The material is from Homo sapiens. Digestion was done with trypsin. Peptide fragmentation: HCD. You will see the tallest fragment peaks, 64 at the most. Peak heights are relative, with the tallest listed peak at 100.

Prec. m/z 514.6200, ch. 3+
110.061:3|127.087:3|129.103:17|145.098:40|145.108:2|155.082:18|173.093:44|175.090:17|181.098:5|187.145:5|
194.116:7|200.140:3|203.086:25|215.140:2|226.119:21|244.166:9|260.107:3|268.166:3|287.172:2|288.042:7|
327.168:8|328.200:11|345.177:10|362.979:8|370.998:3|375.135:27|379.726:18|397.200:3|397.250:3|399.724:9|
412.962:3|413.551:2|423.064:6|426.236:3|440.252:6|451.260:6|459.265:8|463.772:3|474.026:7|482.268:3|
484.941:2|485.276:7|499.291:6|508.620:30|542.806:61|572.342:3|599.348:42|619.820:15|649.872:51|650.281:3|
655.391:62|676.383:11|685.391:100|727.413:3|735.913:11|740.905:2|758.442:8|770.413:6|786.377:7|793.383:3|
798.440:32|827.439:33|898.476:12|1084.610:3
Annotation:
* 685.39 = y13++
* 542.81 = y10++
* 649.87 = y12++
* 173.09 = b2
* 599.35 = y11++
* 145.10 = a2
* 798.44 = y7
* 508.62 = p-H2O+++
* 226.12 = b3-H2O
* 155.08 = b2-H2O
* 129.10 = y1-H2O
* 676.38 = y13-H2O++
* 735.91 = y14++
* 345.18 = b4
* 399.72 = y7++
* 244.17 = y2
* 327.17 = b4-H2O
* 440.25 = b5-H2O
* 499.29 = y9++
* 187.15 = int. TI-CO
* 572.34 = y5
* 200.14 = int. AK
* 426.24 = int. AKPQ(deam)
* 1084.61 = y10
* 463.77 = y8++
* 215.14 = int. TI
* 287.17 = int. SAK
Match: ATATISAKPQ(deam)ITNPK [0.90]
Mods: deamidation on Q10; Elemental formula: C67H116N18O23; Precursor error: -5.1 ppm; Backbone bonds with an ion: 10 of 14; Organism: Homo sapiens